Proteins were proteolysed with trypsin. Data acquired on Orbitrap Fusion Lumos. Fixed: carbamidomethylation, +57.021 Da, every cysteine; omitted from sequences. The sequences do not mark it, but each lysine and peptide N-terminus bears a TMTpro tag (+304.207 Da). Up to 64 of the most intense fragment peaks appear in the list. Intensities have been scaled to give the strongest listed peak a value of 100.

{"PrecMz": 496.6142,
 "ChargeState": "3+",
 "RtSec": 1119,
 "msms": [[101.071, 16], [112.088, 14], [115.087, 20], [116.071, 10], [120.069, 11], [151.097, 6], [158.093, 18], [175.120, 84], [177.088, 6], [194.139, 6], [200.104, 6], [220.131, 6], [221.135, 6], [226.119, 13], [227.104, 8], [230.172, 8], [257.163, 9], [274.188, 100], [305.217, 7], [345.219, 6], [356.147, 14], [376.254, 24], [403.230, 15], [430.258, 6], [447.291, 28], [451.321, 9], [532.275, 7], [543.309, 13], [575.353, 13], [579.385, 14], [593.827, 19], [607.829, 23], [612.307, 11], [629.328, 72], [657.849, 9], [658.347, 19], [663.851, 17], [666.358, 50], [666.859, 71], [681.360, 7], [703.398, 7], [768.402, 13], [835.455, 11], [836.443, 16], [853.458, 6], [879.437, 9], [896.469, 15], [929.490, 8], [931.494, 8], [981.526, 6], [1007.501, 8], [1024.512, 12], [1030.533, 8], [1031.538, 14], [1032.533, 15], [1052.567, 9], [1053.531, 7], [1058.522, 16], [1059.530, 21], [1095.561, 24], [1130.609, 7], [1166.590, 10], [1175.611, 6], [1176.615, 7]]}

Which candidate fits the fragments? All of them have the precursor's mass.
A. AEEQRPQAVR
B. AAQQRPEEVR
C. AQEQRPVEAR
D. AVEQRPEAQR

Chosen: B (AAQQRPEEVR). Matches (b and y ions) = 5 for A, 11 for B, 2 for C and 2 for D.

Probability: 0.99
Explained peaks:
mz,ion
175.120,y1
274.188,y2
403.230,y3
532.275,y4
629.328,y5
376.254,b1
447.291,b2
575.353,b3
430.258,b5²⁺
543.309,b7²⁺
607.829,b8²⁺
158.093,y1-NH3
257.163,y2-NH3
612.307,y5-NH3
768.402,y6-NH3
896.469,y7-NH3
1024.512,y8-NH3
1095.561,y9-NH3
200.104,internal-AQ
227.104,internal-PE
356.147,internal-PEE
101.071,imm(Q)
112.088,imm(R-NH3)
305.217,intact tag